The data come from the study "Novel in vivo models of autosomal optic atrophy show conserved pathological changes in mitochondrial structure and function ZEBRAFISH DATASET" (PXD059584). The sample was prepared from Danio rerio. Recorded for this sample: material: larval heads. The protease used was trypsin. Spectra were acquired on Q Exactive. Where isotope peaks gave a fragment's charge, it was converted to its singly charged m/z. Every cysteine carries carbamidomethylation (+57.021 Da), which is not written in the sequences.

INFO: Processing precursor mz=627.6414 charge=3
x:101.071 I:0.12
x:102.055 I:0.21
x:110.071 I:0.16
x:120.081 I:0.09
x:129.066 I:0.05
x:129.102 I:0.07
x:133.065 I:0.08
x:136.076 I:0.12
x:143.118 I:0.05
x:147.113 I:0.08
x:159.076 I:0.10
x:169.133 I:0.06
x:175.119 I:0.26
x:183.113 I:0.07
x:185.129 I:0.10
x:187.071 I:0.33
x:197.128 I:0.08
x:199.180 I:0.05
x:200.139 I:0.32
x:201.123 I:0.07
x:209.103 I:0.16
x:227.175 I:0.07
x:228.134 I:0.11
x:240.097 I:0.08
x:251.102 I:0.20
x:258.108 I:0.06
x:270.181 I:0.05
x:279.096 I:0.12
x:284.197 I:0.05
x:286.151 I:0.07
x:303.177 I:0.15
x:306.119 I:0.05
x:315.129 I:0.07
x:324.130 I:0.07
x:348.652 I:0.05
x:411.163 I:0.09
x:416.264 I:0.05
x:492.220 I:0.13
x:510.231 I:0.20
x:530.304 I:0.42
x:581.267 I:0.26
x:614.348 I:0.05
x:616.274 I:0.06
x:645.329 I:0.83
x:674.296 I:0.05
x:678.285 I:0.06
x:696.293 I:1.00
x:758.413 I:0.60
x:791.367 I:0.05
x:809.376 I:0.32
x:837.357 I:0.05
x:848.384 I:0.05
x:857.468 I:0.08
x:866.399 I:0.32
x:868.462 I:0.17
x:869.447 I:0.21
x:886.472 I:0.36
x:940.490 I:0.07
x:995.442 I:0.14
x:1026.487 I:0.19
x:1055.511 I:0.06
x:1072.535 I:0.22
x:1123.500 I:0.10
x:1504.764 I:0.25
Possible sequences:
1. HADSVADLGEQIDNLQR, 0.99
Error: -0.0 ppm
Share of listed intensity explained: 78%
Bond coverage: 15 of 16
Protein's organism: Danio rerio
Measured neutral mass: 1879.902 Da
Stretches of unproven order: H1-A2
Identified fragments:
y1: 175.119
y2: 303.177
y3: 416.264
y4: 530.304
y5: 645.329
y6: 758.413
y7: 886.472
y9: 1072.535
b2: 209.103
b3: 324.130
b4: 411.163
b5: 510.231
b6: 581.267
b7: 696.293
b7++: 348.652
b8: 809.376
b9: 866.399
b10: 995.442
b11: 1123.500
y2-NH3: 286.151
y7-H2O: 868.462
y7-NH3: 869.447
y9-NH3: 1055.511
b3-H2O: 306.119
b5-H2O: 492.220
b7-H2O: 678.285
b8-H2O: 791.367
b9-H2O: 848.384
internal AD-CO: 159.076
internal AD: 187.071
internal NL-CO: 200.139
internal NL: 228.134
internal EQ-H2O: 240.097
internal EQ: 258.108
internal GEQ: 315.129
imm(Q): 101.071
imm(E): 102.055
imm(H): 110.071